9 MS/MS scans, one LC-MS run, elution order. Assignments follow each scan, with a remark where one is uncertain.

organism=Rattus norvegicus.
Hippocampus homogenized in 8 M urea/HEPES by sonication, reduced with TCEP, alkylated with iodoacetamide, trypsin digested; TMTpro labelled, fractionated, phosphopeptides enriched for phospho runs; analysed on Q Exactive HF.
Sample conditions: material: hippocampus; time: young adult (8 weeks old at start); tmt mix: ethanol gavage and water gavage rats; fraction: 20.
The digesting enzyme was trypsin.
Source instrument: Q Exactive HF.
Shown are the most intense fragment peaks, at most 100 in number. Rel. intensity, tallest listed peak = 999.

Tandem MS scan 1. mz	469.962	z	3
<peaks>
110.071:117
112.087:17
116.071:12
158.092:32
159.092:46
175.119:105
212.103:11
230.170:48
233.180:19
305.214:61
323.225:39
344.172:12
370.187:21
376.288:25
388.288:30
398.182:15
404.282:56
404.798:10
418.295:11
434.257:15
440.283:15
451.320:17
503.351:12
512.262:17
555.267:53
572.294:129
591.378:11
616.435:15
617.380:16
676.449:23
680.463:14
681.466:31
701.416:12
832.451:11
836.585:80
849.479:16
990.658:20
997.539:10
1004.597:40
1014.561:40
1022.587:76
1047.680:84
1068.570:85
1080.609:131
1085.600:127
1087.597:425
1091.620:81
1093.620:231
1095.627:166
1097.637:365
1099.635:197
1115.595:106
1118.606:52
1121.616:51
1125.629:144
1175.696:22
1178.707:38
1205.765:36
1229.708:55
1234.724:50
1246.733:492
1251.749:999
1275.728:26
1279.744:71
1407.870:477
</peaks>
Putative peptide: (+304.21)-VK(+304.21)PGGWR (0.80)
Marked peaks: imm R-NH3 at 112.087, y1-NH3+ at 158.092, imm W at 159.092, y1+ at 175.119, intact tag at 305.214, y2-NH3+ at 344.172, a1+ at 376.288, b1+ at 404.282, y5-NH3+ at 555.267, y5+ at 572.294, b6++ at 617.380, b2+ at 836.585, b4+ at 990.658, y6+ at 1004.597, b5+ at 1047.680, precursor+ at 1407.870

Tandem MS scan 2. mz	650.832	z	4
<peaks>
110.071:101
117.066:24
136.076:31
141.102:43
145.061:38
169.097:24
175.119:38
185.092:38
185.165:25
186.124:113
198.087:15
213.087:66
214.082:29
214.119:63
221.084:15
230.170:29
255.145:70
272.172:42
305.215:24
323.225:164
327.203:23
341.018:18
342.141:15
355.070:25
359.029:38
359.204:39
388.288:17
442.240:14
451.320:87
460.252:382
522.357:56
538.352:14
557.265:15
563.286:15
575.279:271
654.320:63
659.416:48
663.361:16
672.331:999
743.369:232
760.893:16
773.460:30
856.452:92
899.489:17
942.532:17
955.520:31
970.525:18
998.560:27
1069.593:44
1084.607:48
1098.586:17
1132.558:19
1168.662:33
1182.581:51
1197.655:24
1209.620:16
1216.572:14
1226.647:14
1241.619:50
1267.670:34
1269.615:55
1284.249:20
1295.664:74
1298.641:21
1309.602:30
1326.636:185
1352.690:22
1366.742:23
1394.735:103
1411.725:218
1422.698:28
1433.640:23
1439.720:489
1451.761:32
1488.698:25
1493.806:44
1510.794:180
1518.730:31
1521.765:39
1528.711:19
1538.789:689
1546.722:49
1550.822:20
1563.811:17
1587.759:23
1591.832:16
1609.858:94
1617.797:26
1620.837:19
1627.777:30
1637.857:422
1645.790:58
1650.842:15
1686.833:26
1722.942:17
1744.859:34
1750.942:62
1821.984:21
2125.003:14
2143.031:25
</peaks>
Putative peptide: (+304.21)-SGC(+57.02)QQAASEH(+15.99)GLVVIAPDTSPR (0.65)
Marked peaks: imm H at 110.071, y1+ at 175.119, y2-NH3+ at 255.145, y2+ at 272.172, intact tag at 305.215, y3+ at 359.204, y4-H2O+ at 442.240, y4+ at 460.252, y5-H2O+ at 557.265, y5+ at 575.279, y6-H2O+ at 654.320, y6+ at 672.331, y7+ at 743.369, y8+ at 856.452, y9+ at 955.520, b11+ at 1433.640, a12+ at 1518.730, b12-H2O+ at 1528.711, b12+ at 1546.722, a13+ at 1617.797, b13-H2O+ at 1627.777, b13+ at 1645.790, b14+ at 1744.859

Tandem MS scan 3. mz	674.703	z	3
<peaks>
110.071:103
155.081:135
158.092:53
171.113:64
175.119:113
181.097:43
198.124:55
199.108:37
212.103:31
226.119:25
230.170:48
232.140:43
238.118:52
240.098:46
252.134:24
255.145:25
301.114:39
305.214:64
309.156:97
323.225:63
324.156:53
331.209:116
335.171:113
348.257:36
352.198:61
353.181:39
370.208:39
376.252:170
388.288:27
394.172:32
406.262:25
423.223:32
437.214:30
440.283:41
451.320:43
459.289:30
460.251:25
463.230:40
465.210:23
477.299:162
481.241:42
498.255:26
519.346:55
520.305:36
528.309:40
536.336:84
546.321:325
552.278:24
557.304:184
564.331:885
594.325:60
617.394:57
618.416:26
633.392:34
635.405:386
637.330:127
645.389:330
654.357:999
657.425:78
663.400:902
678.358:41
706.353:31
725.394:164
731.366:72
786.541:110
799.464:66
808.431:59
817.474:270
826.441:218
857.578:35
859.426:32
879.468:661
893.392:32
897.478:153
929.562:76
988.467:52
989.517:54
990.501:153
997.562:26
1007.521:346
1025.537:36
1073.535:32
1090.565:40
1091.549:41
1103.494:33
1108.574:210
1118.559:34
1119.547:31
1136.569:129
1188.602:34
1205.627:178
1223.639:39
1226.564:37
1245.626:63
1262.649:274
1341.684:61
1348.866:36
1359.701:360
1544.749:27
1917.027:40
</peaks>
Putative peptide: (+304.21)-ATSVPGPTQAT(-18.01)APPEVGR (0.40); (+304.21)-ATSVPGPT(-18.01)QATAPPEVGR (0.15)
Marked peaks for the leading candidate: internal PG at 155.081, y1-NH3+ at 158.092, internal PT-CO at 171.113, y1+ at 175.119, internal PT-H2O at 181.097, internal PT at 199.108, internal AT(-18.01)A at 226.119, y2+ at 232.140, internal PGP at 252.134, intact tag at 305.214, internal PPE at 324.156, y3+ at 331.209, a1+ at 348.257, internal PGPT at 353.181, b1+ at 376.252, internal PPEV at 423.223, b2-H2O+ at 459.289, y4+ at 460.251, b2+ at 477.299, internal PGPTQ at 481.241, a3+ at 536.336, b3-H2O+ at 546.321, internal PGPTQA at 552.278, y5+ at 557.304, b3+ at 564.331, a4+ at 635.405, y6-NH3+ at 637.330, b4-H2O+ at 645.389, y6+ at 654.357, b4+ at 663.400, y7+ at 725.394, b6-H2O+ at 799.464, y8+ at 808.431, b6+ at 817.474, y9+ at 879.468, y10-H2O+ at 989.517, y10-NH3+ at 990.501, b8-H2O+ at 997.562, y10+ at 1007.521, y11-H2O+ at 1090.565, y11-NH3+ at 1091.549, y11+ at 1108.574, y12-NH3+ at 1188.602, y12+ at 1205.627, y13-NH3+ at 1245.626, y13+ at 1262.649, y14-H2O+ at 1341.684, y14+ at 1359.701

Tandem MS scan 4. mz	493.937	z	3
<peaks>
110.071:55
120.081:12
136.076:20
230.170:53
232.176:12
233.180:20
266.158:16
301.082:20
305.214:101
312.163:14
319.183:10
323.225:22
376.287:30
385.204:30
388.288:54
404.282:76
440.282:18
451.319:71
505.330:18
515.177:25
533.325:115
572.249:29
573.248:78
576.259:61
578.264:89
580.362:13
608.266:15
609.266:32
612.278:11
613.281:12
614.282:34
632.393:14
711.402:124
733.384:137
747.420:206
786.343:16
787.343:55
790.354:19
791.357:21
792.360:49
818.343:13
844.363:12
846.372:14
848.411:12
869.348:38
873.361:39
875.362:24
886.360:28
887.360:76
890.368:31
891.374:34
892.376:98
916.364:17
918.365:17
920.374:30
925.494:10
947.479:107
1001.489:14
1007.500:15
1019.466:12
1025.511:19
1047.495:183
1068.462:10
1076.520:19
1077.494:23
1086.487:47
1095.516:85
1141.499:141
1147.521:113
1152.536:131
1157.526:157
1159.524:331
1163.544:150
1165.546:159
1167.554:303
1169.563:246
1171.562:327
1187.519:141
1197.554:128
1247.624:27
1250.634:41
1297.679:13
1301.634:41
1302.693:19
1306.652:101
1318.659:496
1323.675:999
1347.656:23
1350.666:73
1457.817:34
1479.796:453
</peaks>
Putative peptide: (+304.21)-VEVDMEK(+304.21) and a sodium ion in place of a proton (+21.982 Da), position not fixed by the fragments (0.40)
Marked peaks: intact tag at 305.214, a1+ at 376.287, b1+ at 404.282, y1+ at 451.319, a2+ at 505.330, b2+ at 533.325, y2+ at 580.362, b3+ at 632.393, y3+ at 711.402, y4+ at 848.411, y5+ at 947.479, y6+ at 1076.520, precursor+ at 1479.796

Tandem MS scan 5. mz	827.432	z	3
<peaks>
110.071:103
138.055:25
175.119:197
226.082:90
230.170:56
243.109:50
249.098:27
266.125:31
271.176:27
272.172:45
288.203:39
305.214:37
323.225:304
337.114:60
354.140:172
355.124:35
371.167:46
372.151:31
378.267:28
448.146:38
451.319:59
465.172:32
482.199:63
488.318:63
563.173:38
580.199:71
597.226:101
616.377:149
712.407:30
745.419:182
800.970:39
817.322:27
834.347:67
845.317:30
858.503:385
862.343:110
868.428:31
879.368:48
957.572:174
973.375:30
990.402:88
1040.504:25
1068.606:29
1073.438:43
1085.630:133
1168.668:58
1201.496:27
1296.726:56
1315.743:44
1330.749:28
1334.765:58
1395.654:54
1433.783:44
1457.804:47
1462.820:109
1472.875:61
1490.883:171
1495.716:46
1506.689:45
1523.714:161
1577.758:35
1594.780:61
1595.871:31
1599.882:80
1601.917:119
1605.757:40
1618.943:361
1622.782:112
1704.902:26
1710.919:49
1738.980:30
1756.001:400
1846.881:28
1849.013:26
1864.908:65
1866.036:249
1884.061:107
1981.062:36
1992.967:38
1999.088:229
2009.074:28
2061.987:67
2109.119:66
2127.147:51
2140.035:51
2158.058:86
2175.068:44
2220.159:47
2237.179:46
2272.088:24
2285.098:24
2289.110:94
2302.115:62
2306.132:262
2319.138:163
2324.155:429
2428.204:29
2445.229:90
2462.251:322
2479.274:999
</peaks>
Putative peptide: (+304.21)-QN(-17.03)QQDQHQTQVLEQSILR (0.30); (+304.21)-QNQQ(-17.03)DQHQTQVLEQSILR (0.10); (+304.21)-QNQQDQ(-17.03)HQTQVLEQSILR (0.10); (+304.21)-Q(-17.03)NQQDQHQTQVLEQSILR (0.10)
Marked peaks for the leading candidate: imm H at 110.071, y1+ at 175.119, y2-NH3+ at 271.176, y2+ at 288.203, intact tag at 305.214, internal N(-17.03)QQ at 354.140, internal QQD at 372.151, y4+ at 488.318, y5+ at 616.377, y6+ at 745.419, y7+ at 858.503, b12++ at 868.428, y8+ at 957.572, b15++ at 1040.504, y9-NH3+ at 1068.606, y9+ at 1085.630, y10-H2O+ at 1168.668, y11-H2O+ at 1296.726, b9+ at 1395.654, y12-H2O+ at 1433.783, a10+ at 1495.716, b10-NH3+ at 1506.689, b10+ at 1523.714, a11+ at 1594.780, b11-NH3+ at 1605.757, b11+ at 1622.782, b13+ at 1864.908, b14+ at 1992.967, b15-H2O+ at 2061.987, b16-H2O+ at 2175.068

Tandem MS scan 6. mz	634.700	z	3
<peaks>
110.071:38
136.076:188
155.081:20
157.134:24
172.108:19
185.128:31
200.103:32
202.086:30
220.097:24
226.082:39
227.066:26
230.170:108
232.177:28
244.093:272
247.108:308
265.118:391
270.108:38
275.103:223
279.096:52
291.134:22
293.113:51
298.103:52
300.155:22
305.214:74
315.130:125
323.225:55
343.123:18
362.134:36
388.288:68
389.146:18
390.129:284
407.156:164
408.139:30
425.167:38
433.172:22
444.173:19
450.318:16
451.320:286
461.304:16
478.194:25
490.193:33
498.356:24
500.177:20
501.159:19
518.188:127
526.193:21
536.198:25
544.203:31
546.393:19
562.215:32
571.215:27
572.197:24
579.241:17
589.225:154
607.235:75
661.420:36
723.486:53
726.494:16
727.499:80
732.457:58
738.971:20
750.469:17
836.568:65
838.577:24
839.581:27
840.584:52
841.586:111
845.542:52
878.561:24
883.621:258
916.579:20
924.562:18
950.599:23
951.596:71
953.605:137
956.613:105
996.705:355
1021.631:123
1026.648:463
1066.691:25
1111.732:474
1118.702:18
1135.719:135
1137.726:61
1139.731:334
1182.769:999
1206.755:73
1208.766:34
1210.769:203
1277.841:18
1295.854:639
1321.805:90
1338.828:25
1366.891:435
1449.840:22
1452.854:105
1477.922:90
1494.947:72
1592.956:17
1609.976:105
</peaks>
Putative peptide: EYDQALADLK(+304.21)K(+304.21) (0.99)
Marked peaks: imm Y at 136.076, internal AL-CO at 157.134, internal QA-CO at 172.108, internal AL at 185.128, internal QA at 200.103, internal DQ at 244.093, a2+ at 265.118, b2-H2O+ at 275.103, internal YD at 279.096, b2+ at 293.113, internal LAD at 300.155, intact tag at 305.214, internal DQA at 315.130, b3-H2O+ at 390.129, internal YDQ at 407.156, b3+ at 408.139, y1+ at 451.320, internal YDQA at 478.194, b4-H2O+ at 518.188, b4+ at 536.198, internal LK(+304.21) at 546.393, a5+ at 579.241, b5-H2O+ at 589.225, b5+ at 607.235, internal DLK(+304.21) at 661.420, internal ADLK(+304.21) at 732.457, y8-H2O++ at 738.971, y2+ at 883.621, y3+ at 996.705, y4+ at 1111.732, y5+ at 1182.769, y6-H2O+ at 1277.841, y6+ at 1295.854, y7+ at 1366.891, y8-NH3+ at 1477.922, y8+ at 1494.947, y9-NH3+ at 1592.956, y9+ at 1609.976

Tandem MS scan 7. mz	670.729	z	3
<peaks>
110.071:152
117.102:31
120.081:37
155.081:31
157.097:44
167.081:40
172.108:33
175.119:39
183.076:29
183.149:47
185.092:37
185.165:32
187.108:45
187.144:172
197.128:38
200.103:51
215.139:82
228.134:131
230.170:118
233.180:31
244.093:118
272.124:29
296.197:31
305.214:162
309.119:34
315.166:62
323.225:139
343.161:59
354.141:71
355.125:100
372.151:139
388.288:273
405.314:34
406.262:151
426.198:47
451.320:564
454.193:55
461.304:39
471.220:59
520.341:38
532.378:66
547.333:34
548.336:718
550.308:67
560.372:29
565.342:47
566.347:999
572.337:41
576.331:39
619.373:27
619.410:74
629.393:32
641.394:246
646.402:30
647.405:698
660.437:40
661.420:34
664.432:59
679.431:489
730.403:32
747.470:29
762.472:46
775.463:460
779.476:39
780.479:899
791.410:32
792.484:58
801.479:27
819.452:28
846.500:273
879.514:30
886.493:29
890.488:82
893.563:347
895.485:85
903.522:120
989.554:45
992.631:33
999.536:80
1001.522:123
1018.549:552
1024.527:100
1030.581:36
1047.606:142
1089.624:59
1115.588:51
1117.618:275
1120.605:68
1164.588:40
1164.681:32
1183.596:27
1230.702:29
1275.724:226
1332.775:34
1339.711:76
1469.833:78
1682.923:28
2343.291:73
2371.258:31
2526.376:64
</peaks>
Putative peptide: DK(+304.21)VQAGDVITIDK(+304.21) (0.99)
Marked peaks: internal QA-CO at 172.108, internal IT-CO at 187.144, internal IT-H2O at 197.128, internal QA at 200.103, internal IT at 215.139, internal VQ at 228.134, internal AGD at 244.093, internal GDV at 272.124, intact tag at 305.214, internal AGDV at 343.161, internal QAGD at 372.151, y1+ at 451.320, a2+ at 520.341, internal K(+304.21)V at 532.378, b2+ at 548.336, b8-H2O++ at 550.308, y2+ at 566.347, a3+ at 619.410, b3-H2O+ at 629.393, b3+ at 647.405, internal K(+304.21)VQ at 660.437, y3-H2O+ at 661.420, y3+ at 679.431, a4+ at 747.470, y4-H2O+ at 762.472, b4+ at 775.463, y4+ at 780.479, b5+ at 846.500, b6-NH3+ at 886.493, y5+ at 893.563, b6+ at 903.522, y6+ at 992.631, b7-NH3+ at 1001.522, b7+ at 1018.549, a8+ at 1089.624, b8+ at 1117.618, y8+ at 1164.681, b9+ at 1230.702

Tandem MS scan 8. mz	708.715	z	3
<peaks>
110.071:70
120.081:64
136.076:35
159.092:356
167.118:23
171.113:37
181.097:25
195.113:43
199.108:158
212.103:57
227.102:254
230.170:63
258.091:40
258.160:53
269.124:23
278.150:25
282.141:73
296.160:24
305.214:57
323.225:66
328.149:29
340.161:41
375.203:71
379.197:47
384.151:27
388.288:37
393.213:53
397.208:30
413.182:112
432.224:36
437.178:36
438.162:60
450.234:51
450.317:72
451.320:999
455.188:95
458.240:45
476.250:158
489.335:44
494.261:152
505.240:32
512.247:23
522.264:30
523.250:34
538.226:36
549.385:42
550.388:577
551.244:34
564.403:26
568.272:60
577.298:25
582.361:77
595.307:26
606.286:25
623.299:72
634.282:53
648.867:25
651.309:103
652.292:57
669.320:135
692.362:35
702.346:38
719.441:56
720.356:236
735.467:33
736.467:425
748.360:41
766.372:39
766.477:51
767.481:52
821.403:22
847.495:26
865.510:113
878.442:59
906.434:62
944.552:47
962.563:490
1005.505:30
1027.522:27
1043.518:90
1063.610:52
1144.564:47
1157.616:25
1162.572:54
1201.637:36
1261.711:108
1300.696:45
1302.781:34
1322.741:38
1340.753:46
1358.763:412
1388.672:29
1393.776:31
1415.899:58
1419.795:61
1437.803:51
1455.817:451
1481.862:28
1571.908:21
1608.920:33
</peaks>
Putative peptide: DGPNALTPPPTTPEWVK(+304.21) (0.99)
Marked peaks: imm W at 159.092, internal PP-CO at 167.118, internal TP-CO at 171.113, internal TP-H2O at 181.097, internal PP at 195.113, internal TP at 199.108, internal PN at 212.103, internal PE at 227.102, internal GPN at 269.124, internal TPP-H2O at 278.150, internal TPP at 296.160, intact tag at 305.214, internal TPE at 328.149, internal GPNA at 340.161, b4+ at 384.151, internal TPPP at 393.213, internal PPTT at 397.208, internal PEW at 413.182, b5-H2O+ at 437.178, b5-NH3+ at 438.162, y1+ at 451.320, b5+ at 455.188, internal PPPTT at 494.261, internal PEWV at 512.247, y2+ at 550.388, b6-NH3+ at 551.244, b6+ at 568.272, internal PPTTPE at 623.299, b7-H2O+ at 651.309, b7-NH3+ at 652.292, b7+ at 669.320, y3-NH3+ at 719.441, y3+ at 736.467, b8-H2O+ at 748.360, b8+ at 766.372, y4-H2O+ at 847.495, y4+ at 865.510, y5-H2O+ at 944.552, y5+ at 962.563, b11-H2O+ at 1043.518, y6+ at 1063.610, b12-H2O+ at 1144.564, b12+ at 1162.572, y8+ at 1261.711, y9-H2O+ at 1340.753, y9+ at 1358.763, b14+ at 1388.672, y10-H2O+ at 1437.803, y10+ at 1455.817

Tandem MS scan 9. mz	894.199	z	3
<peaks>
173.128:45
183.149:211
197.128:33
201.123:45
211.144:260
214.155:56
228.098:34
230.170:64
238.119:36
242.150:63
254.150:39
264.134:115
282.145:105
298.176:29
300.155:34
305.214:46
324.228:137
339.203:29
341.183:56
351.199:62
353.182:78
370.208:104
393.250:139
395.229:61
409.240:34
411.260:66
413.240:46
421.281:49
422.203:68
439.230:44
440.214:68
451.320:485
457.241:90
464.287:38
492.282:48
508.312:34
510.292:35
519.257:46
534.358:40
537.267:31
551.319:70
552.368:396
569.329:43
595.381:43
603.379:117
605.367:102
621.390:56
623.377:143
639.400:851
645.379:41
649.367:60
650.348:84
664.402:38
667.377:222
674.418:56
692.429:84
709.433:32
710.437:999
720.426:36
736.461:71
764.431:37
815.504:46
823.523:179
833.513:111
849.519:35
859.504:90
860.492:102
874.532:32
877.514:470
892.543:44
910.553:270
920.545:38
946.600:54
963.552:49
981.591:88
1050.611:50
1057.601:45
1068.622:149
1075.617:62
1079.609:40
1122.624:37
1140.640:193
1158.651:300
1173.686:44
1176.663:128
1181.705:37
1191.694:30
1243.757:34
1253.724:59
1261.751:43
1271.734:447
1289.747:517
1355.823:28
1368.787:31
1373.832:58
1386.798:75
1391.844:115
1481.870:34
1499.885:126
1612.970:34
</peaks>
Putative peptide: QLQSPLPLPTTLPLLSASIASTK(+304.21) (0.99)
Marked peaks: internal LS-CO at 173.128, internal PL-CO at 183.149, internal LS at 201.123, internal PL at 211.144, a2+ at 214.155, b2+ at 242.150, internal PTT-H2O at 282.145, internal SPL at 298.176, internal PTT at 300.155, intact tag at 305.214, internal LPL at 324.228, b3-NH3+ at 353.182, b3+ at 370.208, internal SPLP at 395.229, internal PLLS at 411.260, internal LPTT at 413.240, internal PLPL at 421.281, b4-H2O+ at 439.230, b4-NH3+ at 440.214, y1+ at 451.320, b4+ at 457.241, internal PLPTT at 510.292, y2-H2O+ at 534.358, b5-NH3+ at 537.267, y2+ at 552.368, internal PLLSAS at 569.329, y3-H2O+ at 621.390, internal PLPTTL at 623.377, y3+ at 639.400, b6-H2O+ at 649.367, b6-NH3+ at 650.348, b6+ at 667.377, y4-H2O+ at 692.429, y4+ at 710.437, b7+ at 764.431, y5+ at 823.523, a8+ at 849.519, b8-H2O+ at 859.504, b8-NH3+ at 860.492, b8+ at 877.514, y6-H2O+ at 892.543, y6+ at 910.553, y7+ at 981.591, y8-H2O+ at 1050.611, b10-H2O+ at 1057.601, y8+ at 1068.622, b10+ at 1075.617, b11-H2O+ at 1158.651, b11+ at 1176.663, y9+ at 1181.705, a12+ at 1261.751, b12-H2O+ at 1271.734, b12+ at 1289.747, b13-H2O+ at 1368.787, y11-H2O+ at 1373.832, b13+ at 1386.798, y11+ at 1391.844, b14-H2O+ at 1481.870, b14+ at 1499.885, b15+ at 1612.970